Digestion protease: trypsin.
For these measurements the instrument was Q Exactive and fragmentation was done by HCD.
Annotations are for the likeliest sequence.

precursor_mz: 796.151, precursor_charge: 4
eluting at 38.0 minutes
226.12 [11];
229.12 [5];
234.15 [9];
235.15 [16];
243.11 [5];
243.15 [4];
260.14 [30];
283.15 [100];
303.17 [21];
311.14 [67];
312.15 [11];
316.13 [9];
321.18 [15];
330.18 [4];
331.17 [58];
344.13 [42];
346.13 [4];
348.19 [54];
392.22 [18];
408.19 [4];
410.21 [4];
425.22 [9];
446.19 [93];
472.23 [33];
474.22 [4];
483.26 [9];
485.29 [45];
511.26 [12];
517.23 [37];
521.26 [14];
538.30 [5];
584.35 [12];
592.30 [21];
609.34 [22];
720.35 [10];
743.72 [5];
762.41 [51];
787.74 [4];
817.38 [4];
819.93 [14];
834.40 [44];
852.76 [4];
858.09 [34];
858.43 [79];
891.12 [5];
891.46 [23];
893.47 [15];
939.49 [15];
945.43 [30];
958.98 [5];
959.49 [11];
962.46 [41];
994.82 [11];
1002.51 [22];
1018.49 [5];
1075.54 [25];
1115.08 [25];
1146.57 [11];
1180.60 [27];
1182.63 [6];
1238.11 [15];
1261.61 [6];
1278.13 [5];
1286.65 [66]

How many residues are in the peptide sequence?
The peptide is 28 residues long.

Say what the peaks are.
internal-PSM (316.13), b3-H2O (330.18), internal-PDM (344.13), b3 (348.19), y3-NH3 (408.19), internal-FYV (410.21), y3 (425.22), internal-PDMK (472.23), a4 (483.26), b4 (511.26), y4 (538.30), y5 (609.34), y20+++ (743.72), y14++ (762.41), y15++ (819.93), y23+++ (858.09), b23+++ (858.43), y24+++ (891.12), y16++ (893.47), y9 (939.49), y17++ (958.98), y17++ isotope (959.49), y18++ (1002.51), y20++ (1115.08), y21++ (1180.60), y22++ (1238.11), b23-H2O++ (1278.13), y23++ (1286.65)

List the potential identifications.
SIFYVPDMKPSMFDVSRELGSSVALYSR (99%)

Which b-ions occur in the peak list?
b3, b4 and b23.

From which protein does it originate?
Heat shock protein 75 kDa, mitochondrial (TRAP1, Q12931), residues 341 to 368.

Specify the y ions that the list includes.
y3, y4, y5, y9, y14, y15, y16, y17, y18, y20, y21, y22, y23 and y24.